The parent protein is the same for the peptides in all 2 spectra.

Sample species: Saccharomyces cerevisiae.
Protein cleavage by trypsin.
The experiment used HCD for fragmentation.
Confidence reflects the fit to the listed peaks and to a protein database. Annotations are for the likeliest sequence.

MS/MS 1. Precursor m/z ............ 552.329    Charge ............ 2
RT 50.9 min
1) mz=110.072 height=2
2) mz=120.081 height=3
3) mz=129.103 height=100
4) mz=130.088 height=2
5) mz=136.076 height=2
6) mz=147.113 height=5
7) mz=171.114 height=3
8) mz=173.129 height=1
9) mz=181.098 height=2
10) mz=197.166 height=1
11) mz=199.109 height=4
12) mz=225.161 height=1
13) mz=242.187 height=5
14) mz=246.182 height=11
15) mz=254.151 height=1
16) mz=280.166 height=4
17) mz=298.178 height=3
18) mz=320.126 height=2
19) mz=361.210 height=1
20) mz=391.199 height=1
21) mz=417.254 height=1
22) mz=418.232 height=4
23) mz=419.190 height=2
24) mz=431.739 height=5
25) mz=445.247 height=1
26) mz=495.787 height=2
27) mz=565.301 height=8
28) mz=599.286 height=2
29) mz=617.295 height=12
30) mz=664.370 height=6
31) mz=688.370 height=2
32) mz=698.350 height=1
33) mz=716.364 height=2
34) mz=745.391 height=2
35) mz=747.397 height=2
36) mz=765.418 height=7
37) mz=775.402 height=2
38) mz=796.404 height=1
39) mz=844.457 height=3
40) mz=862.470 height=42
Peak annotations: 129.103 y1-H2O; 862.470 y8; 617.295 int PTVFGD; 246.182 y2; 565.301 y5; 765.418 y7; 664.370 y6; 147.113 y1; 431.739 y8++; 242.187 b2; 418.232 y4; 280.166 int PTV-H2O; 199.109 int PT; 298.178 int PTV; 120.081 Imm-F; 171.114 int PT-CO; 844.457 y8-H2O; 181.098 int PT-H2O; 130.088 y1-NH3; 320.126 int FGD; 495.787 y9++; 225.161 b2-NH3; 445.247 int PTVF; 361.210 y3
Putative IDs: {"IKPTVFGDVK": "99%"}

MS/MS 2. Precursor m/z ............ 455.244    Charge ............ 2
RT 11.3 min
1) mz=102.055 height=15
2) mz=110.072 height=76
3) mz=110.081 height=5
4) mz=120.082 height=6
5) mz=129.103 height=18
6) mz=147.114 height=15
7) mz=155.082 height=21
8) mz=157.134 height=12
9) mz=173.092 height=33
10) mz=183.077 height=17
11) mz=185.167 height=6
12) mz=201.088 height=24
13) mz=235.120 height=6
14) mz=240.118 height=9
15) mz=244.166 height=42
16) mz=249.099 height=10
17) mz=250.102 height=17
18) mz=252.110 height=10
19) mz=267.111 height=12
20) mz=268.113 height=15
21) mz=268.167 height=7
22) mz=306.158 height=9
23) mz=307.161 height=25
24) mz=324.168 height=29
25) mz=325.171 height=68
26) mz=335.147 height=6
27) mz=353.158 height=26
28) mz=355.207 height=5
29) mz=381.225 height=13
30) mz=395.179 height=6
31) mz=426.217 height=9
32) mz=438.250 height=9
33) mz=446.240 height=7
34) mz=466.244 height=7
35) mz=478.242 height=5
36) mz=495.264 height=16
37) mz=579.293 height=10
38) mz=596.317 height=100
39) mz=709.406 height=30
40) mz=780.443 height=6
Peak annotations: 596.317 y5; 110.072 Imm-H; 244.166 y2; 173.092 a2; 709.406 y6; 353.158 int TNH; 201.088 b2; 129.103 y1-H2O; 183.077 b2-H2O; 495.264 y4; 147.114 y1; 102.055 a1; 381.225 y3; 579.293 y5-NH3; 252.110 int NH; 466.244 int ITNH; 446.240 precursor-H2O++; 780.443 y7; 235.120 int HP; 335.147 int TNH-H2O; 355.207 y6++; 478.242 y4-NH3
Putative IDs: {"EAITNHPK": "99%"}

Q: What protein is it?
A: Potassium-activated aldehyde dehydrogenase, mitochondrial (ALD4, P46367).

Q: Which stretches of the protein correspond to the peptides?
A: EAITNHPK (253-260), IKPTVFGDVK (403-412).

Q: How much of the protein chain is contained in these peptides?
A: Together they cover 18 out of 519 residues (3%).